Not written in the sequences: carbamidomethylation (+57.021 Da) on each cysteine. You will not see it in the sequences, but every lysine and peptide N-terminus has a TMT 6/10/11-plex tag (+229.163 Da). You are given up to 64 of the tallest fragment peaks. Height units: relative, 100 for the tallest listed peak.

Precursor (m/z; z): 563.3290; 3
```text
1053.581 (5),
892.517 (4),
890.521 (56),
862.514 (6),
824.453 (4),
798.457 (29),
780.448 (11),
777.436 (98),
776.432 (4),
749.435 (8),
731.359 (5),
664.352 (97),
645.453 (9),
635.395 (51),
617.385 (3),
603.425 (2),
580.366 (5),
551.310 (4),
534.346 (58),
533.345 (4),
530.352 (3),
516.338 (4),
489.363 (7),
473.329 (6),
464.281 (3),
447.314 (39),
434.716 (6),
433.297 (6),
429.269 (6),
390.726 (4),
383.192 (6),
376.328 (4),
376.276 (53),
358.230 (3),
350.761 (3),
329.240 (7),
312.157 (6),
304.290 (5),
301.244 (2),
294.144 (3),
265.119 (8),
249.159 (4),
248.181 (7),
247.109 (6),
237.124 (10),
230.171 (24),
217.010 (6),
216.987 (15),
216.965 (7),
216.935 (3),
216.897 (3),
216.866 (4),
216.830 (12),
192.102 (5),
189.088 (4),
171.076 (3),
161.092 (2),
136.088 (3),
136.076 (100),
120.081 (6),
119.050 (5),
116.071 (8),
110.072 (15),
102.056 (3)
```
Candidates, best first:
1. VYGDIIYTSAK - 0.99
PTMs: only the fixed ones; Chemical formula: C73[13C]8H128N14[15N]2O22; Calculated monoisotopic mass: 1686.9598 Da; Share of listed intensity explained: 75%; Organism: Rattus norvegicus; Order taken from the database: Y2-D4
Marked peaks: 136.076 imm. Y, 777.436 b5, 664.352 b4, 534.346 y3, 890.521 b6, 376.276 y1, 635.395 y4, 447.314 y2, 798.457 y5, 230.171 cleaved tag, 780.448 y5-H2O, 237.124 internal YT-CO, 265.119 internal YT, 329.240 b1, 247.109 internal YT-H2O, 1053.581 b7, 390.726 y5-H2O^2, 189.088 internal TS, 516.338 y3-H2O, 171.076 internal TS-H2O, 617.385 y4-H2O, 301.244 a1, 161.092 internal TS-CO

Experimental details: The biological material was derived from Rattus norvegicus. Sample conditions: material: adenohypophysis; multiplexed conditions: negative control and GnRH (gonadorelin) treated. For digestion, trypsin was used. Fragment spectra were generated by HCD and measured on Q Exactive HF.